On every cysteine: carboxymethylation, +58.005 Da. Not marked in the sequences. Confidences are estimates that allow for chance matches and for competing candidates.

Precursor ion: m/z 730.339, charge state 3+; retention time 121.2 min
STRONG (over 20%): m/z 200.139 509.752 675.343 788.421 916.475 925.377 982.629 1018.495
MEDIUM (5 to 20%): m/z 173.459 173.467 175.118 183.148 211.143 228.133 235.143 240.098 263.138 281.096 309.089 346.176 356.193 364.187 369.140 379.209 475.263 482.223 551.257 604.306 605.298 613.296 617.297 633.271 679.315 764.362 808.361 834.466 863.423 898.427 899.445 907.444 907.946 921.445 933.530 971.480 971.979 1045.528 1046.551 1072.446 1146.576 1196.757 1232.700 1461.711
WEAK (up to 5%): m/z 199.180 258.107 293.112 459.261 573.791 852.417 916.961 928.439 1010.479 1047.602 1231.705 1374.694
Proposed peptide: FCPAGVYEFVPLEQGDGFR
Confidence: 99%
PTMs: only the fixed ones
Molecular formula: C101H141N23O30S
Explained intensity: 36%
Bonds covered: 11 of 18
Source protein: Electron transfer flavoprotein-ubiquinone oxidoreductase, mitochondrial (ETFDH, P55931)
Precursor neutral mass: 2187.995 Da
Order taken from the database: F1-C2, P3-V6, Y7-E8, G15-D16, G17-F18
Assignments: 175.118 (y1 +R), 379.209 (y3 +GF), 551.257 (y5 +GD), 679.315 (y6 +Q), 808.361 (y7 +E), 921.445 (y8 +L), 1018.495 (y9 +P), 509.752 (y9++), 309.089 (b2 +FC), 633.271 (b6), 925.377 (b8 +YE), 1072.446 (b9 +F), 281.096 (a2), 228.133 (int. AGV), 617.297 (int. PAGVYE)

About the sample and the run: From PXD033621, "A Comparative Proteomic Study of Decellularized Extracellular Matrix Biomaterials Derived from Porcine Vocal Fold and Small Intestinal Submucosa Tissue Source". Organism(s): Sus scrofa. Conditions of this sample: material: vocal fold; treatment: native (not decellularized). Protease used: trypsin. MS used: Orbitrap Fusion.